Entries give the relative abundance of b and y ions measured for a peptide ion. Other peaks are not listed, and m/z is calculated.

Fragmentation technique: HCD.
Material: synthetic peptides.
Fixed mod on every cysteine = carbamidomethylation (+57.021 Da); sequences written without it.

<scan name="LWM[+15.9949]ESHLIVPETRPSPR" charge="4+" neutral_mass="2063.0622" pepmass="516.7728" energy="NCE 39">
<productMz>175.1190 228.6319 272.1717 300.1707 306.6824 313.8384 357.2063 400.6734 421.7276 456.2565 467.9369 470.2540 496.9476 519.7881 539.9617 576.3302 588.9736 612.3576 630.6575 632.8723 651.0000 701.4017 713.4053 744.9177 800.3396 809.4390 842.4479 913.4236 939.5007 1038.5691 1151.6531</productMz>
<rel_int>200 20 290 100 20 20 910 40 30 320 190 680 110 500 20 1000 170 10 30 900 40 250 40 240 30 200 20 30 150 40 20</rel_int>
<assignment>"y1" "y4^2+" "y2" "b2" "y5^2+" "y8^3+" "y6^2+" "b6^2+" "y7^2+" "y4" "y12^3+" "y8^2+" "y13^3+" "y9^2+" "y14^3+" "y10^2+" "y15^3+" "y5" "b16^3+" "y11^2+" "y16^3+" "y12^2+" "y6" "y13^2+" "b6" "y14^2+" "y7" "b7" "y8" "y9" "y10"</assignment>
</scan>

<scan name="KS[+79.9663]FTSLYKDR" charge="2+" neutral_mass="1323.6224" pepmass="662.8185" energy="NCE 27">
<productMz>175.1190 290.1459 296.1006 418.2408 515.2719 581.3042 598.7710 694.3882 781.4203 882.4680 907.3961 1029.5364 1196.5348</productMz>
<rel_int>554 120 157 84 108 289 193 181 337 337 72 1000 132</rel_int>
<assignment>"y1" "y2" "b2" "y3" "y8^2+" "y4" "y9^2+" "y5" "y6" "y7" "b7" "y8" "y9"</assignment>
</scan>

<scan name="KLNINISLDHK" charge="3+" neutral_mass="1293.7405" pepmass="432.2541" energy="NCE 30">
<productMz>142.5895 147.1128 235.1603 242.1863 256.6450 284.1717 292.1818 300.1610 356.2292 356.7030 399.1987 413.7245 469.3133 470.2665 512.2827 583.3562 599.3148 696.4403 712.3988 826.4418 939.5258</productMz>
<rel_int>20 150 20 40 20 510 30 110 300 30 230 40 250 70 420 450 1000 100 180 200 80</rel_int>
<assignment>"y2^2+" "y1" "b4^2+" "b2" "y4^2+" "y2" "b5^2+" "y5^2+" "b3" "y6^2+" "y3" "y7^2+" "b4" "y8^2+" "y4" "b5" "y5" "b6" "y6" "y7" "y8"</assignment>
</scan>

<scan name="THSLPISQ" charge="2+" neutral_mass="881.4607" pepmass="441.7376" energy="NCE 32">
<productMz>147.0764 234.1084 239.1139 268.6450 326.1459 439.2299 444.2453 536.2827 649.3668</productMz>
<rel_int>1000 1000 790 70 550 770 70 310 160</rel_int>
<assignment>"y1" "y2" "b2" "b5^2+" "b3" "b4" "y4" "b5" "b6"</assignment>
</scan>

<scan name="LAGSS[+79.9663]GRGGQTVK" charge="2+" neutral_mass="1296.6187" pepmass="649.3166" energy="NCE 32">
<productMz>147.1128 185.1284 242.1499 246.1812 347.2289 401.7301 476.2058 526.7297 557.2560 589.3304 592.7746 802.4530 951.4044 1113.5049 1151.5205</productMz>
<rel_int>1000 490 190 310 180 100 130 200 390 170 270 220 140 200 90</rel_int>
<assignment>"y1" "b2" "b3" "y2" "y3" "y8^2+" "b10^2+" "b11^2+" "y11^2+" "y6" "y12^2+" "y8" "b10" "y11" "b12"</assignment>
</scan>

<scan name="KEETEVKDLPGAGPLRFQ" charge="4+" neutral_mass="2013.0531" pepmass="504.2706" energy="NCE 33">
<productMz>147.0764 258.1448 294.1448 330.6950 359.2057 387.1874 394.7243 433.2260 450.2459 480.2376 488.2351 536.7797 563.3300 574.3124 613.8168 617.2777 623.3353 649.3353 660.3828 677.8461 716.3461 717.4042 788.4413 844.4411 845.4628 1072.5521</productMz>
<rel_int>140 20 70 1000 270 40 10 20 210 60 20 250 450 20 350 50 10 30 420 40 100 210 20 10 30 10</rel_int>
<assignment>"y1" "b2" "y2" "y5^2+" "y6^2+" "b3" "y7^2+" "b12^3+" "y3" "b8^2+" "b4" "b9^2+" "y4" "b16^3+" "b11^2+" "b5" "b17^3+" "b12^2+" "y5" "b13^2+" "b6" "y6" "y7" "b7" "y8" "b9"</assignment>
</scan>

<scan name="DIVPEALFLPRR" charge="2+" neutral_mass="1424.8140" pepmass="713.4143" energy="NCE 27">
<productMz>175.1190 229.1183 328.1867 428.2728 436.7769 549.8246 599.3588 625.3192 655.9008 688.4253 738.4033 801.5094 872.5465 885.4716 1001.5891 1095.6085 1098.6418 1251.7096</productMz>
<rel_int>100 290 80 60 150 1000 200 10 980 50 20 40 30 20 10 20 250 40</rel_int>
<assignment>"y1" "b2" "b3" "y3" "y7^2+" "y9^2+" "y10^2+" "b6" "y11^2+" "y5" "b7" "y6" "y7" "b8" "y8" "b10" "y9" "b11"</assignment>
</scan>

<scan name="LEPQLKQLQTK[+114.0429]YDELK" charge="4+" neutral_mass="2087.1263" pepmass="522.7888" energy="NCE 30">
<productMz>147.1128 243.1339 260.1969 389.2395 419.2451 455.2375 504.2664 505.7613 569.7906 581.3293 590.3402 616.0071 626.3326 648.0142 667.3297 690.3619 709.4243 754.4094 810.9514 837.4828 850.4543 874.9807 909.4677 1010.5153 1138.5739</productMz>
<rel_int>110 350 150 40 20 30 80 50 10 30 40 1000 20 10 210 10 10 90 150 20 30 60 50 100 10</rel_int>
<assignment>"y1" "b2" "y2" "y3" "b7^2+" "y6^2+" "y4" "y7^2+" "y8^2+" "b5" "b10^2+" "y14^3+" "y9^2+" "b15^3+" "y5" "y10^2+" "b6" "y11^2+" "y12^2+" "b7" "b13^2+" "y13^2+" "y6" "y7" "y8"</assignment>
</scan>